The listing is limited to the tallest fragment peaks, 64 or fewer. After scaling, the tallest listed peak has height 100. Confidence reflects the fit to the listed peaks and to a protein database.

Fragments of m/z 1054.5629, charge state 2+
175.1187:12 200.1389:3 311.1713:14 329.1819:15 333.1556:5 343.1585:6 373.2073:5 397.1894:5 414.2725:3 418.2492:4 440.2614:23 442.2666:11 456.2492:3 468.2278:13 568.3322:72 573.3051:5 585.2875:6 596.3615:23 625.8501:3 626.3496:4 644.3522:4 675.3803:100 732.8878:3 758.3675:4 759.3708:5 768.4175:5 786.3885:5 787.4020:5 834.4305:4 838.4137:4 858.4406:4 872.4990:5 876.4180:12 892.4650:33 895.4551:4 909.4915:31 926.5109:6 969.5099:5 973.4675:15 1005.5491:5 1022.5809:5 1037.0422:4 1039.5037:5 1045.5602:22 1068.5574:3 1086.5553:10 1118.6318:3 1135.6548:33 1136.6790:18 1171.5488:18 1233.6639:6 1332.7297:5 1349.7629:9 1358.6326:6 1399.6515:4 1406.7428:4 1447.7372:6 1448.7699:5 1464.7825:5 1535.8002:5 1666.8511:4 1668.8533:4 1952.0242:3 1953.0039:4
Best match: GLSALMADVDLIPSERPAPR
Match confidence: 99%
Modifications: none | Formula: C91H154N26O29S | Precursor error: +0.8 ppm | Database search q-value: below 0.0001 | Protein's organism: Paracoccus denitrificans | Observed mass: 2107.111 Da
Marked peaks: 175.1187 y1, 311.1713 b4-H2O, 329.1819 b4, 414.2725 a5, 440.2614 y4, 442.2666 b5, 568.3322 y10++, 573.3051 b6, 596.3615 y5, 625.8501 y11++, 626.3496 y11++ iso1, 644.3522 b7, 675.3803 y12++, 732.8878 y13++, 759.3708 b8, 768.4175 y14++, 858.4406 b9, 892.4650 y8-NH3, 909.4915 y8, 969.5099 y18++, 973.4675 b10, 1005.5491 y9-NH3, 1022.5809 y9, 1045.5602 parent-H2O++, 1086.5553 b11, 1118.6318 y10-NH3, 1135.6548 y10, 1233.6639 y11-NH3, 1332.7297 y12-NH3, 1349.7629 y12, 1447.7372 y13-NH3, 1464.7825 y13, 1535.8002 y14, 1666.8511 y15, 1668.8533 b16

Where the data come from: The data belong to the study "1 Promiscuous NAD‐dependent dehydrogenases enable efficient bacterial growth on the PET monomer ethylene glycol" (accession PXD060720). The sample comes from Paracoccus denitrificans SD1. Protease for the digest: trypsin. The peptide ions were fragmented by HCD; the mass spectrometer was Orbitrap Exploris 480.